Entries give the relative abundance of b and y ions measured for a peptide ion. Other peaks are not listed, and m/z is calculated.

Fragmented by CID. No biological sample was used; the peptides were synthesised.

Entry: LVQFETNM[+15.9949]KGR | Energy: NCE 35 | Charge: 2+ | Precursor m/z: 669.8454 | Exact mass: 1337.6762
mass|RA [%]|Ion
213.160|6|b2+
232.140|7|y2+
341.218|24|b3+
360.235|9|y3+
361.684|4|y6++
426.206|4|y7++
488.287|7|b4+
499.740|13|y8++
507.271|6|y4+
563.769|100|y9++
613.303|30|y10++
617.329|13|b5+
621.314|20|y5+
718.377|4|b6+
722.361|41|y6+
832.420|4|b7+
851.404|43|y7+
979.455|4|b8+
998.472|80|y8+
1107.550|6|b9+
1126.531|22|y9+
1164.572|4|b10+

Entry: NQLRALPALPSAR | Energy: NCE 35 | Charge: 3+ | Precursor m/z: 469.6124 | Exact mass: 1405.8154
mass|RA [%]|Ion
215.624|19|y4++
243.109|4|b2+
246.156|1|y2+
272.166|6|y5++
292.169|3|b5++
333.188|5|y3+
348.711|54|b6++
356.193|82|b3+
397.238|16|b7++
412.753|3|y8++
430.241|100|y4+
432.756|28|b8++
489.298|94|b9++
526.322|2|y10++
543.325|10|y5+
583.331|12|b5+
614.362|6|y6+
646.893|1|y12++
696.415|36|b6+
711.415|50|y7+
864.505|12|b8+
977.589|9|b9+

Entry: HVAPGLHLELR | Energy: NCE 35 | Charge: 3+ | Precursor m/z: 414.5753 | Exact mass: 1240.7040
mass|RA [%]|Ion
175.119|6|y1+
209.126|37|y3++
237.135|42|b2+
288.203|58|y2+
308.172|6|b3+
334.198|71|y5++
356.698|75|b7++
390.740|3|y6++
405.224|4|b4+
417.246|9|y3+
419.251|10|y7++
462.246|10|b5+
467.777|100|y8++
477.761|52|b9++
503.296|100|y9++
530.330|76|y4+
534.303|5|b10++
552.830|17|y10++
575.330|62|b6+
667.389|19|y5+
712.389|1|b7+
780.473|2|y6+
837.494|4|y7+
934.547|3|y8+

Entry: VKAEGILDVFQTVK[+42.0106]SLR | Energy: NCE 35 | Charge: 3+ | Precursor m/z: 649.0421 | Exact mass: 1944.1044
mass|RA [%]|Ion
228.171|8|b2+
243.140|9|b5++
273.174|3|y4++
288.203|14|y2+
299.208|4|b3+
299.682|3|b6++
322.708|10|y5++
356.224|2|b7++
373.232|14|y6++
375.235|57|y3+
413.737|3|b8++
428.250|21|b4+
437.261|16|y7++
463.271|8|b9++
485.272|8|b5+
510.795|38|y8++
536.805|28|b10++
545.341|100|y4+
560.330|6|y9++
598.356|22|b6+
600.835|31|b11++
617.843|10|y10++
644.409|37|y5+
674.385|17|y11++
700.893|26|b13++
711.440|10|b7+
730.927|4|y12++
745.457|60|y6+
759.438|3|y13++
785.946|19|b14++
823.959|17|y14++
826.467|15|b8+
829.462|17|b15++
859.478|21|y15++
873.515|31|y7+
886.004|11|b16++
923.525|4|y16++
925.535|34|b9+
1020.584|9|y8+
1072.604|18|b10+
1200.662|8|b11+
1301.710|4|b12+

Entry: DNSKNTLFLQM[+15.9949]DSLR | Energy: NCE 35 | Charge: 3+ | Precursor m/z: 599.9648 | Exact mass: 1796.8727
mass|RA [%]|Ion
175.119|6|y1+
223.106|1|b4++
230.077|5|b2+
288.203|8|y2+
317.109|5|b3+
319.152|8|y5++
330.651|6|b6++
375.235|15|y3+
383.182|31|y6++
387.193|14|b7++
439.724|82|y7++
445.204|10|b4+
460.727|38|b8++
490.262|47|y4+
513.258|100|y8++
517.269|66|b9++
559.247|20|b5+
569.800|22|y9++
581.299|82|b10++
620.324|5|y10++
637.297|78|y5+
654.816|30|b11++
660.295|27|b6+
677.345|9|y11++
712.330|23|b12++
741.393|14|y12++
755.846|26|b13++
765.356|100|y6+
773.379|59|b7+
784.909|32|y13++
812.388|19|b14++
878.440|45|y7+
920.447|69|b8+
1025.508|36|y8+
1033.531|20|b9+
1161.590|3|b10+

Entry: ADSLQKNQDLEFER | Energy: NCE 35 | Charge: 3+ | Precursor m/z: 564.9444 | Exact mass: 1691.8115
mass|RA [%]|Ion
175.119|7|y1+
187.071|4|b2+
226.119|8|y3++
274.103|44|b3+
290.640|4|y4++
304.162|9|y2+
322.174|3|b6++
347.182|12|y5++
379.196|8|b7++
387.187|31|b4+
404.695|6|y6++
443.225|34|b8++
451.230|93|y3+
468.725|16|y7++
500.738|71|b9++
515.246|89|b5+
525.746|22|y8++
557.280|18|b10++
580.273|100|y4+
589.794|82|y9++
621.802|22|b11++
643.341|9|b6+
653.823|79|y10++
693.357|56|y5+
695.336|9|b12++
710.365|76|y11++
753.881|4|y12++
757.384|11|b7+
759.857|34|b13++
808.384|43|y6+
811.394|3|y13++
885.442|4|b8+
936.442|2|y7+
1000.469|11|b9+
1050.485|1|y8+

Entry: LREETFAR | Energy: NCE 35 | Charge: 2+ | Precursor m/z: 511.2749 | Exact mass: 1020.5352
mass|RA [%]|Ion
175.119|15|y1+
246.156|3|y2+
270.192|8|b2+
315.166|1|b5++
376.682|2|y6++
388.701|5|b6++
393.224|7|y3+
399.235|10|b3+
424.219|3|b7++
454.733|11|y7++
494.272|100|y4+
528.278|18|b4+
623.315|15|y5+
629.325|9|b5+
752.357|45|y6+
776.394|27|b6+
847.431|29|b7+

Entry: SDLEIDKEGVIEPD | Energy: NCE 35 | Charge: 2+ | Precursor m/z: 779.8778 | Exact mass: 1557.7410
mass|RA [%]|Ion
231.098|19|y2+
316.150|3|b3+
360.140|14|y3+
443.729|2|y8++
445.193|6|b4+
473.224|5|y4+
494.235|1|b9++
543.769|2|b10++
558.277|10|b5+
572.293|3|y5+
600.311|3|b11++
622.306|6|y11++
629.314|17|y6+
664.833|22|b12++
673.304|11|b6+
678.848|5|y12++
713.359|51|b13++
736.362|16|y13++
758.357|46|y7+
801.399|5|b7+
886.452|6|y8+
930.441|10|b8+
987.463|4|b9+
1001.479|13|y9+
1086.531|23|b10+
1114.563|7|y10+
1199.615|52|b11+
1243.605|2|y11+
1328.658|100|b12+

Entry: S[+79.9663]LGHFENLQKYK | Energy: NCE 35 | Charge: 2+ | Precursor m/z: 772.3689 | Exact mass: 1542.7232
mass|RA [%]|Ion
281.090|3|b2+
310.176|19|y2+
397.232|1|y6++
438.271|10|y3+
461.753|2|y7++
475.170|9|b4+
535.287|4|y8++
566.330|17|y4+
603.817|98|y9++
617.784|5|b10++
622.238|11|b5+
632.328|74|y10++
688.870|100|y11++
699.316|18|b11++
751.281|16|b6+
793.457|19|y6+
865.324|5|b7+
922.499|21|y7+
978.408|5|b8+
1069.568|25|y8+
1106.467|9|b9+
1206.627|3|y9+
1234.562|8|b10+
1397.625|1|b11+

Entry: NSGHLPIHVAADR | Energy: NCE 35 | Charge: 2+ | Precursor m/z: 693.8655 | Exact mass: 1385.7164
mass|RA [%]|Ion
290.146|1|y2+
361.183|1|y3+
396.163|14|b4+
432.220|7|y4+
496.288|2|y9++
509.247|34|b5+
531.289|5|y5+
564.817|7|y10++
593.328|6|y11++
606.299|2|b6+
636.844|8|y12++
668.347|7|y6+
719.383|2|b7+
781.432|2|y7+
856.442|3|b8+
878.484|100|y8+
955.511|4|b9+
991.568|17|y9+
1026.548|1|b10+
1212.612|6|b12+

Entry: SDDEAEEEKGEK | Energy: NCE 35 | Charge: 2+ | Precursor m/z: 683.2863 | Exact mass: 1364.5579
mass|RA [%]|Ion
203.066|2|b2+
318.093|9|b3+
333.177|11|y3+
424.703|2|y7++
447.136|7|b4+
460.222|9|y8++
461.272|13|y4+
517.201|2|b9++
518.173|5|b5+
524.743|20|y9++
582.257|100|y10++
590.314|21|y5+
610.233|7|b11++
639.770|16|y11++
647.216|15|b6+
719.357|28|y6+
776.258|5|b7+
848.400|34|y7+
905.301|8|b8+
919.437|51|y8+
1033.396|2|b9+
1048.479|11|y9+
1090.417|3|b10+
1163.506|6|y10+
1219.460|14|b11+

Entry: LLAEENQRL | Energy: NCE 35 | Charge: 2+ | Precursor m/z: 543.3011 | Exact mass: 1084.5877
mass|RA [%]|Ion
227.175|31|b2+
288.203|8|y2+
298.213|10|b3+
330.177|2|y5++
416.262|6|y3+
427.255|9|b4+
430.217|27|y7++
477.754|29|b8++
486.759|14|y8++
530.305|17|y4+
556.298|4|b5+
659.347|26|y5+
670.341|2|b6+
788.390|27|y6+
798.399|3|b7+
859.427|100|y7+
972.511|3|y8+